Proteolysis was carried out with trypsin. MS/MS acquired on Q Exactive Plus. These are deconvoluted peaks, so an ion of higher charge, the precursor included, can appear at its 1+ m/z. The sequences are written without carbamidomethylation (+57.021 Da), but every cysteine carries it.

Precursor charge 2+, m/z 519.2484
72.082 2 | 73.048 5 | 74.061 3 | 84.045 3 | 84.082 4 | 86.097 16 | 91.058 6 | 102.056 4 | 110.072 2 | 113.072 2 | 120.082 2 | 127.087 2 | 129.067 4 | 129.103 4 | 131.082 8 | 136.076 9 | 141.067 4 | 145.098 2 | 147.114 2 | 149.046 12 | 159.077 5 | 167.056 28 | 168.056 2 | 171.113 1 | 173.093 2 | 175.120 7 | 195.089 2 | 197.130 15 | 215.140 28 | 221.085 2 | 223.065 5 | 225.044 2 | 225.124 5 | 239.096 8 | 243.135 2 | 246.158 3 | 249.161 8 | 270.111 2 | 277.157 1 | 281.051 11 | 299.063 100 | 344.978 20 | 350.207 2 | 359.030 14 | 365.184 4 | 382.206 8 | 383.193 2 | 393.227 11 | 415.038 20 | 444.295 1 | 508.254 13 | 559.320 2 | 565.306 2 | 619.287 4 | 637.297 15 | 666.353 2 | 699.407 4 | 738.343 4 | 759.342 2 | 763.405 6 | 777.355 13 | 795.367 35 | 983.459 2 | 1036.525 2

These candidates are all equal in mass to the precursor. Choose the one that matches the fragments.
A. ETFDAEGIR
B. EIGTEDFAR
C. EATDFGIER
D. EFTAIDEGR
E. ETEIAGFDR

It's B: EIGTEDFAR.

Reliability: 99%
Matched peaks: immonium T 74.061, immonium E-H2O 84.045, immonium L/I 86.097, a1 102.056, immonium F 120.082, y1 175.120, a2 215.140, b2-H2O 225.124, b2 243.135, y2 246.158, b4-H2O 383.193, y3 393.227, y4 508.254, y5-H2O 619.287, y5 637.297, y6 738.343, y7-H2O 777.355, y7 795.367